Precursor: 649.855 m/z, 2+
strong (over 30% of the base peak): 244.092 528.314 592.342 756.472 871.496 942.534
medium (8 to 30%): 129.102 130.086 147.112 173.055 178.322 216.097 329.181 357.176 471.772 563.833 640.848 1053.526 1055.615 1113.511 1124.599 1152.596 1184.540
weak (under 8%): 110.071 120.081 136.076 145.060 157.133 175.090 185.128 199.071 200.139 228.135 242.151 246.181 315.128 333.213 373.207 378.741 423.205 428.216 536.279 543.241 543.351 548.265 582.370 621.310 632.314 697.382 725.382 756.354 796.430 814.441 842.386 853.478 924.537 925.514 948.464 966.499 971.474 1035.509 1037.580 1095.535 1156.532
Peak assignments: 147.11 [y1+ +K]; 246.18 [y2+ +V]; 333.21 [y3+ +S]; 543.35 [y5+ +PL]; 756.47 [y7+ +GR]; 378.74 [y7++]; 871.50 [y8+ +D]; 942.53 [y9+ +A]; 471.77 [y9++]; 1055.62 [y10+ +I]; 528.31 [y10++]; 563.83 [y11++ +A]; 592.34 [y12++ +G]; 173.06 [b2+ +DG]; 244.09 [b3+ +A]; 357.18 [b4+ +I]; 428.22 [b5+ +A]; 543.24 [b6+ +D]; 756.35 [b8+ +GR]; 966.50 [b10+ +PL]; 1053.53 [b11+ +S]; 1152.60 [b12+ +V]; 129.10 [y1-H2O+]; 130.09 [y1-NH3+]; 853.48 [y8-H2O+]; 924.54 [y9-H2O+]; 925.51 [y9-NH3+]; 1035.51 [b11-H2O+]; 145.06 [a2+]; 216.10 [a3+]; 329.18 [a4+]; 1124.60 [a12+]; 640.85 [p-H2O++]; 157.13 [internal-AI-CO]; 185.13 [internal-AI]; 242.15 [internal-GAI]
Sequence: DGAIADGRPLSVK
How sure: firm, 99%
Could also be: nothing close
Mods: none | Chemical formula: C55H95N17O19 | Calculated monoisotopic mass: 1297.6990 Da | Share of listed intensity explained: 82% | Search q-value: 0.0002 | Measured neutral mass: 1297.695 Da | Order taken from the database: G7-R8, P9-L10

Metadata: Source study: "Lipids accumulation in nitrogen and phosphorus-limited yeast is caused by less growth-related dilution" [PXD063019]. Organisms in this study: Yarrowia lipolytica and Rhodotorula toruloides. Conditions of this sample: strain: IFO0880; material: cells; method: label-free data-dependent acquisition, Orbitrap Fusion Lumos. Proteolysis was carried out with trypsin. The method of fragmentation was HCD.